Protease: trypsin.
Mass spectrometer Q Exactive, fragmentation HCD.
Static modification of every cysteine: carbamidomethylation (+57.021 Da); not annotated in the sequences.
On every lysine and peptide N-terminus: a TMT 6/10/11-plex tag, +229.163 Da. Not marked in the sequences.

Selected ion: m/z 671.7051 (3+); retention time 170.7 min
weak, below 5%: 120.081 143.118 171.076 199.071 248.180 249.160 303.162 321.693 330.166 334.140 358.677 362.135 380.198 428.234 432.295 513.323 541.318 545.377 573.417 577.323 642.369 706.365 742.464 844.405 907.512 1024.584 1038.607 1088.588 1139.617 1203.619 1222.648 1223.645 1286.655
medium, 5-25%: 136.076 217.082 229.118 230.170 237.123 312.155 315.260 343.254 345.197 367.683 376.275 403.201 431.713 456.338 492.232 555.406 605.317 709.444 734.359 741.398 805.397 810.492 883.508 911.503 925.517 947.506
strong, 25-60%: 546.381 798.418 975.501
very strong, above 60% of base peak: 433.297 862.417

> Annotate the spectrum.
y1+ +K (376.28), y2+ +G (433.30), y3+ +L (546.38), y4+ +Y (709.44), y5+ +T (810.49), y6+ +D (925.52), y7+ +L (1038.61), b1+ +D (345.20), b2+ +M[+15.9949] (492.23), b3+ +L (605.32), b4+ +E (734.36), b5+ +A (805.40), b6+ +G (862.42), b7+ +I (975.50), b8+ +L (1088.59), b9+ +D (1203.62), y6-H2O+ (907.51), b2-CH4SO+ (428.23), b3-CH4SO+ (541.32), b5-CH4SO+ (741.40), b6-CH4SO+ (798.42), b6-H2O+ (844.41), b7-CH4SO+ (911.50), b8-CH4SO+ (1024.58), b9-CH4SO+ (1139.62), b10-H2O+ (1286.66), a3+ (577.32), a4+ (706.37), a7+ (947.51), internal DT-H2O (199.07), internal DT (217.08), internal LD (229.12), internal LDT-H2O (312.16), internal LDT (330.17), imm(Y) (136.08), cleaved tag (230.17)

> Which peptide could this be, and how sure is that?
DM[+15.9949]LEAGILDTYLGK
Assignment confidence: high, 99%

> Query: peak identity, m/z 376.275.
That peak, m/z 376.275, is y1+: the last residue (K), charge 1+.

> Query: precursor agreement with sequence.
That is an error of +1.4 ppm, since the calculated m/z is 671.7041.

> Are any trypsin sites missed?
Zero.

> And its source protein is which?
T-complex protein 1 subunit theta (CCT8, P50990), residues 491 to 504.